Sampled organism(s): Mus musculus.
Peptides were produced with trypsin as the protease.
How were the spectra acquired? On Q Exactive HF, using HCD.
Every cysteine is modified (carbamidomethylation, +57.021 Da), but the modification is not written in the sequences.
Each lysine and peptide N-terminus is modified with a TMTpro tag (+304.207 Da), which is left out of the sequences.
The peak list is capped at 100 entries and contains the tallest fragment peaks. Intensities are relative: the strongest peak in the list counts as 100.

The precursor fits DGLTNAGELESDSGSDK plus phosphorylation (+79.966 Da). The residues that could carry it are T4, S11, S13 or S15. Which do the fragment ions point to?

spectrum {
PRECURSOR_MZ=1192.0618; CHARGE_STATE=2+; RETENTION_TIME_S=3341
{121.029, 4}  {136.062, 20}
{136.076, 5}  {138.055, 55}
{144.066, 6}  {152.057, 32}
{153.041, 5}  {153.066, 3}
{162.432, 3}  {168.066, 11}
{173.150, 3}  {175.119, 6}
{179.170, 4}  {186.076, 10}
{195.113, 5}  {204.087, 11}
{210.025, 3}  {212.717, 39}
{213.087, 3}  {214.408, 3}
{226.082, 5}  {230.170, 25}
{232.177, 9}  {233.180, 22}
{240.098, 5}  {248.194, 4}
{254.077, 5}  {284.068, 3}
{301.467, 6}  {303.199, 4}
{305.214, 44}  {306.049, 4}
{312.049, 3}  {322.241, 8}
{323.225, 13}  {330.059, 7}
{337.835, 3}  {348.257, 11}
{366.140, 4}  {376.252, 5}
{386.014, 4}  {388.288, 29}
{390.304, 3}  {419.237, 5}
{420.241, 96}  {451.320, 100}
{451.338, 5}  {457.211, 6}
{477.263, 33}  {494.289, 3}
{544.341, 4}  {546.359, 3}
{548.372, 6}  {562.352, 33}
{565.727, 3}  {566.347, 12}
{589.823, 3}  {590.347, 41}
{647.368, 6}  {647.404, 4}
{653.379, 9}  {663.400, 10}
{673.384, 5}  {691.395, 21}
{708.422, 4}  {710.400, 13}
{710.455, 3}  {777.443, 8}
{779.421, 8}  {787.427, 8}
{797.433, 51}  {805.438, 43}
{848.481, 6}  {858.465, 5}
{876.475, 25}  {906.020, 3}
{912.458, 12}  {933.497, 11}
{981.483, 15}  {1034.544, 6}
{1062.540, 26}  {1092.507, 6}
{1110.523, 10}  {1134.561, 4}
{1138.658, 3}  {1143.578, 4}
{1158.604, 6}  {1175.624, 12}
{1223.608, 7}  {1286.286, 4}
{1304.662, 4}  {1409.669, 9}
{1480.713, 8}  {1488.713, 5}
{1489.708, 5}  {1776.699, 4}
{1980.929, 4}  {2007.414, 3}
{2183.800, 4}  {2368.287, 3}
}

Assigned site S11: DGLTNAGELES[Phospho]DSGSDK. Placement on S11 fits y5 at 797.433 and y6 at 912.458; placement on S13 does not. Ion(s) y4 at 710.400, y5 at 797.433 and y6 at 912.458: match for S11, no match for S15. b5 at 805.438, b6 at 876.475 and b8 at 1062.540 will fit S11 but will not fit T4.

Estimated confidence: 99%
Peak annotations: y1 at 451.320; y2 at 566.347; y3 at 653.379; y4 at 710.400; y5 at 797.433; y6 at 912.458; b1 at 420.241; b2 at 477.263; b3 at 590.347; b4 at 691.395; b5 at 805.438; b6 at 876.475; b7 at 933.497; b8 at 1062.540; b9 at 1175.624; b10 at 1304.662; y5-18 at 779.421; y7-98 at 981.483; y8-98 at 1110.523; y9-98 at 1223.608; y11-98 at 1409.669; y12-98 at 1480.713; b4-18 at 673.384; b5-18 at 787.427; b6-18 at 858.465; b9-17 at 1158.604; b12-98 at 1488.713; a3 at 562.352; a4 at 663.400; a5 at 777.443; a6 at 848.481; a8 at 1034.544; tag ion at 305.214; b12-98 iso1 at 1489.708